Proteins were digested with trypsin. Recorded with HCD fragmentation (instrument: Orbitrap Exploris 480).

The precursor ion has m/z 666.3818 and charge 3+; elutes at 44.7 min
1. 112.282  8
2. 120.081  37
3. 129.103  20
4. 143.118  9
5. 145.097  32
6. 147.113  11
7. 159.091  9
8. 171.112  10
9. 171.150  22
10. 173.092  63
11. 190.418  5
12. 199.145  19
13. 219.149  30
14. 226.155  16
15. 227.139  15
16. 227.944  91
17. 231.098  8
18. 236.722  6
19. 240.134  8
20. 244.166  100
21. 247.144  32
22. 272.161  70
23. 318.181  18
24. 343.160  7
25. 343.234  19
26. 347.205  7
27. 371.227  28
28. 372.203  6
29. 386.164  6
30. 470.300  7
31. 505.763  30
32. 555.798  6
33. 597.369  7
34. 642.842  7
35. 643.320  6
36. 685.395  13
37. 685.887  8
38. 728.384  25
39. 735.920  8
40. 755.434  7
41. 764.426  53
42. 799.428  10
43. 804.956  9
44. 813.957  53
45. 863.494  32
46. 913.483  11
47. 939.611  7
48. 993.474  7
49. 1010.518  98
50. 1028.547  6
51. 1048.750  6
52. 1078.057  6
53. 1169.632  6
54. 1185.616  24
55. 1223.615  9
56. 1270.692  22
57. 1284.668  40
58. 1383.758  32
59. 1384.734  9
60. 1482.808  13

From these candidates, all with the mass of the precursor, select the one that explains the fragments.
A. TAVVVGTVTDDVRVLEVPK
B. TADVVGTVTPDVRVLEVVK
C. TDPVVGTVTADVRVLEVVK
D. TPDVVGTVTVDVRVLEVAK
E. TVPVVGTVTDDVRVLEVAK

Option A: TAVVVGTVTDDVRVLEVPK.

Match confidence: 0.99
Assignments: {"129.103": "y1-H2O", "143.118": "internal-AV-CO", "145.097": "a2", "147.113": "y1", "171.112": "internal-AV", "171.150": "internal-VV-CO", "173.092": "b2", "199.145": "internal-VV", "226.155": "y2-H2O", "227.139": "y2-NH3", "244.166": "y2", "272.161": "b3", "343.234": "y3", "371.227": "b4", "470.300": "b5", "685.395": "y12++", "735.920": "y13++", "764.426": "y14++", "804.956": "y15-H2O++", "813.957": "y15++", "863.494": "y16++", "939.611": "y8", "1169.632": "y10", "1270.692": "y11"}